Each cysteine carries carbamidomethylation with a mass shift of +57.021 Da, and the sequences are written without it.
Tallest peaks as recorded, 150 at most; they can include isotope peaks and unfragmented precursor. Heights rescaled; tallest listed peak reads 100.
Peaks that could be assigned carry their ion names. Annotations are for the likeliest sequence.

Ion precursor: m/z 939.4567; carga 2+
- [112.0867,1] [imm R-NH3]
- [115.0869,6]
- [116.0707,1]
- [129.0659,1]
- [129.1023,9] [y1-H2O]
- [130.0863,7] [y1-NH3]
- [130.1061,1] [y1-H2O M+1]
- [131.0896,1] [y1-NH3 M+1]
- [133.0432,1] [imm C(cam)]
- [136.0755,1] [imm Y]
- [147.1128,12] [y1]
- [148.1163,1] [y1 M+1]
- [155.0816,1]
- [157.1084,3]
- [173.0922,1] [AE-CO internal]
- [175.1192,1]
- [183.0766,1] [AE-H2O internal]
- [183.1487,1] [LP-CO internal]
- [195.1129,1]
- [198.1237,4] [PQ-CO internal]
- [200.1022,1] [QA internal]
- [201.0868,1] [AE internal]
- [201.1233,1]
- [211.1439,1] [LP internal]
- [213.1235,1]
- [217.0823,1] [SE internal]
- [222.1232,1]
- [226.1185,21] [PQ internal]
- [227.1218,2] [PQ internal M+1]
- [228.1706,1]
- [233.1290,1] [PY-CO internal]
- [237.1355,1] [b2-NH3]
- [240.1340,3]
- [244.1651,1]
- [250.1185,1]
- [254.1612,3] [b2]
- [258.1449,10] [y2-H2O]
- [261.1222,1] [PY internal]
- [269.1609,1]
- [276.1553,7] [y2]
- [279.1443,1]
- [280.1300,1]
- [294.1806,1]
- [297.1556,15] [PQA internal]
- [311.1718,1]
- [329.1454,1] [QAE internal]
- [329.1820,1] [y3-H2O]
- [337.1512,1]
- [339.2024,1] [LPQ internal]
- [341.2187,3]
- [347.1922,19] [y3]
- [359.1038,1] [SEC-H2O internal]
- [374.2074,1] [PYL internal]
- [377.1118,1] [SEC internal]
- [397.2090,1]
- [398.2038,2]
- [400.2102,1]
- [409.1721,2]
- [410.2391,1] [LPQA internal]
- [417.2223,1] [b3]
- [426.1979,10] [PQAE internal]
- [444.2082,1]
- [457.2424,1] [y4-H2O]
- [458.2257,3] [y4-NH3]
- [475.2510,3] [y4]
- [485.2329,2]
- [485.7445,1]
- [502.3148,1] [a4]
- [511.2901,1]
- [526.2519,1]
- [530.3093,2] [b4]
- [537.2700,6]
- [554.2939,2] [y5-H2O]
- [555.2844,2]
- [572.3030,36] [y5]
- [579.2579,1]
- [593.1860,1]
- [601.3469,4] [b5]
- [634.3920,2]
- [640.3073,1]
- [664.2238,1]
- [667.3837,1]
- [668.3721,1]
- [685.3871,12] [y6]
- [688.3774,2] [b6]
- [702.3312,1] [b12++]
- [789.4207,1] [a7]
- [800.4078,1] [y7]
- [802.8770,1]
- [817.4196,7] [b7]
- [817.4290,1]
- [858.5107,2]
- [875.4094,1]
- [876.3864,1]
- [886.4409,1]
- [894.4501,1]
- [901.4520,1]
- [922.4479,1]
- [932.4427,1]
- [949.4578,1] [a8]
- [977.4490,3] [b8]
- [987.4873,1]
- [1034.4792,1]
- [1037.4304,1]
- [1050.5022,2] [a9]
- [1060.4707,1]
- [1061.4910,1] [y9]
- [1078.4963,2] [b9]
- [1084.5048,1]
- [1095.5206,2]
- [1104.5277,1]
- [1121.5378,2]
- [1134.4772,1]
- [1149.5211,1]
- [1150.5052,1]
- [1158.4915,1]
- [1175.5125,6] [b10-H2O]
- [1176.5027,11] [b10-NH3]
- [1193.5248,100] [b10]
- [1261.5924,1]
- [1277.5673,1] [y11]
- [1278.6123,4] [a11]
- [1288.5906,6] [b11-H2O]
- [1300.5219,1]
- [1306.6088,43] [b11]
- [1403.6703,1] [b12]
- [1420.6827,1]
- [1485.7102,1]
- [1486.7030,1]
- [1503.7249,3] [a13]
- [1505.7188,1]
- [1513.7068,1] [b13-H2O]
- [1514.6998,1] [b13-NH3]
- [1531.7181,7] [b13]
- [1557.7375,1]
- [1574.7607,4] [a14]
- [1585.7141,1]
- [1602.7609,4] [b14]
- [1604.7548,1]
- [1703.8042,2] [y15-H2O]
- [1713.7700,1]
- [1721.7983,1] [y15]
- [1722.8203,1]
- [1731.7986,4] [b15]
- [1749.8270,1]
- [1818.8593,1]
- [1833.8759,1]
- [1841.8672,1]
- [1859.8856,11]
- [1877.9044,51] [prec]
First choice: RPYLASECTDLPQAEK
Confidence: very strong, 99%
Modified residues: only the fixed ones
Formula: C80H128N22O28S
Precursor neutral mass: 1876.899 Da
Order not fixed by the main ion series: none

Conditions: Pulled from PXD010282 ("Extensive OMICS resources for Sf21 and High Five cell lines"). Species listed for the study: Spodoptera frugiperda and Trichoplusia ni. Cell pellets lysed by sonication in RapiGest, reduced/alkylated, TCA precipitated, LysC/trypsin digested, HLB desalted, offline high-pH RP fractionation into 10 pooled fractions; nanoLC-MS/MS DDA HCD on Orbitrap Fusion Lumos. Sample conditions: strain: Sf21; material: cells; extract: tryptic peptides, high pH reversed-phase prefractionated; method: MaxQuant Andromeda peak list, HCD FTMS. Protein cleavage by trypsin. The peak lists were processed by MaxQuant, which moves fragments of known charge to their 1+ m/z.